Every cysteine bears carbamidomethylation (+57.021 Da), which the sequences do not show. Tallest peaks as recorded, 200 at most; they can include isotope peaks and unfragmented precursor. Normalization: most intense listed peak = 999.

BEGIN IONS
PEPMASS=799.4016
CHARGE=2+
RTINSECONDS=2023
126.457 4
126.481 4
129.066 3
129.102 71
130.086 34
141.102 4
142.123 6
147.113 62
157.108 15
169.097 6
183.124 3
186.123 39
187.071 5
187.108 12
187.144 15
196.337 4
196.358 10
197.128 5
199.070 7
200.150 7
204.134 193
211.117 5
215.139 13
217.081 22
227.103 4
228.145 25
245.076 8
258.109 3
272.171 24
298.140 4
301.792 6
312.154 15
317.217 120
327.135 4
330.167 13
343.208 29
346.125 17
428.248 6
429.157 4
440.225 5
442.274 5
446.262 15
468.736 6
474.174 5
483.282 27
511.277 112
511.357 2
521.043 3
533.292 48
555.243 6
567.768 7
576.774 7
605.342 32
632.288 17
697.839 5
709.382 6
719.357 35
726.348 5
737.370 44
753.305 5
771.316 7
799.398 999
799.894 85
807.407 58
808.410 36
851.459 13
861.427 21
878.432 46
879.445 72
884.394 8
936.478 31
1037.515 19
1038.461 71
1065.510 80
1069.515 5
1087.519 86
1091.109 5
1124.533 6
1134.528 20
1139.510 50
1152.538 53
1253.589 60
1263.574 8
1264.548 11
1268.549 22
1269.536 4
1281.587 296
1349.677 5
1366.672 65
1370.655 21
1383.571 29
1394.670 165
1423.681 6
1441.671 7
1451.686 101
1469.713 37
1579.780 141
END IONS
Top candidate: RAPWPEAAGESELGK [firm, 99%]
Modifications: none; Formula: C70H108N20O23; Calculated monoisotopic mass: 1596.7896 Da; Mass error: -0.6 ppm; From protein: glutamine--tRNA ligase (SMACR_03036, A0A8S8ZTZ8); Neutral mass: 1596.789 Da; Stretches of unproven order: R1-A2, P3-W4, P5-E6
Labelled peaks: 799.398 -> prec^2, 1281.587 -> b12, 204.134 -> y2, 1394.670 -> b13, 317.217 -> y3, 511.277 -> b4, 1451.686 -> b14, 1087.519 -> y11, 799.894 -> prec^2 13C, 1065.510 -> b10, 879.445 -> b8, 129.102 -> y1-18, 1366.672 -> a13, 147.113 -> y1, 1253.589 -> a12, 1152.538 -> b11, 533.292 -> y5, 737.370 -> b6, 186.123 -> y2-18, 719.357 -> y7, 130.086 -> y1-17, 483.282 -> a4, 228.145 -> b2, 217.081 -> internal ES, 1370.655 -> y13, 861.427 -> y9, 1134.528 -> b11-18, 1037.515 -> a10, 632.288 -> b12-18^2, 346.125 -> internal ESE, 446.262 -> y4, 187.108 -> y2-17, 1264.548 -> b12-17, 1263.574 -> b12-18, 567.768 -> b11-18^2, 200.150 -> a2, 199.070 -> internal ES-18, 576.774 -> b11^2, 468.736 -> b9^2, 1423.681 -> y14-18, 169.097 -> internal AP, 555.243 -> internal PEAAGE, 428.248 -> y4-18, 726.348 -> b14^2, 697.839 -> b13^2, 440.225 -> b8^2, 1069.515 -> y11-18, 187.071 -> internal GE, 211.117 -> b2-17, 141.102 -> internal AP-28, 227.103 -> internal PE, 298.140 -> internal PEA, 129.066 -> internal AG, 258.109 -> internal AGE
Probably mixed in: LTDETCASDYVAPR (2+), giving 215.139 -> b2, 272.171 -> y2, 330.167 -> b3, 343.208 -> y3, 442.274 -> y4, 605.342 -> y5, 878.432 -> y8, 1038.461 -> y9, 1139.510 -> y10, 1268.549 -> y11

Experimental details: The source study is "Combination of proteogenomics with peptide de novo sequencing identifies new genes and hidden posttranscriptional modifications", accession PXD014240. This sample is of Sordaria macrospora origin. Experimental condition: strain: R19027 (wild type); genotype: wild type; genome: PRJNA391581; material: mycelium; time: 7 days; medium: BMM liquid medium; method: trypsin digestion, pH 8. Digestion: trypsin.